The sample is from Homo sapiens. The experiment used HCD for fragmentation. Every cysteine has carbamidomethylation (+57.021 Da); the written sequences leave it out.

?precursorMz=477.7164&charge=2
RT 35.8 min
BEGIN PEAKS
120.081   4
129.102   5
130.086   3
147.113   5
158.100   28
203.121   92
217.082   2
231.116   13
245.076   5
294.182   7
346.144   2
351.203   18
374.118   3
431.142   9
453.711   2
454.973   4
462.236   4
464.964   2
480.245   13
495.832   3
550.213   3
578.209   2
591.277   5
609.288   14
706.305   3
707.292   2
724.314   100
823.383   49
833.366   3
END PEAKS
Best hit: MVDEEGFK
Assignment confidence: 99%
Mods: none
Elemental formula: C41H63N9O15S
Calculated monoisotopic mass: 953.4164 Da
Matched intensity: 88%
Bonds covered: 7 of 7
Protein: Cytosolic arginine sensor for mTORC1 subunit 1 (CASTOR1, Q8WTX7)
Residues whose order the peaks leave open: none
Labelled peaks:
* 120.081 = Imm-F
* 129.102 = y1-H2O
* 130.086 = y1-NH3
* 147.113 = y1
* 203.121 = a2
* 217.082 = internal-DE-CO
* 231.116 = b2
* 245.076 = internal-DE
* 294.182 = y2
* 346.144 = b3
* 351.203 = y3
* 374.118 = internal-DEE
* 431.142 = internal-DEEG
* 462.236 = y4-H2O
* 480.245 = y4
* 591.277 = y5-H2O
* 609.288 = y5
* 706.305 = y6-H2O
* 707.292 = y6-NH3
* 724.314 = y6
* 823.383 = y7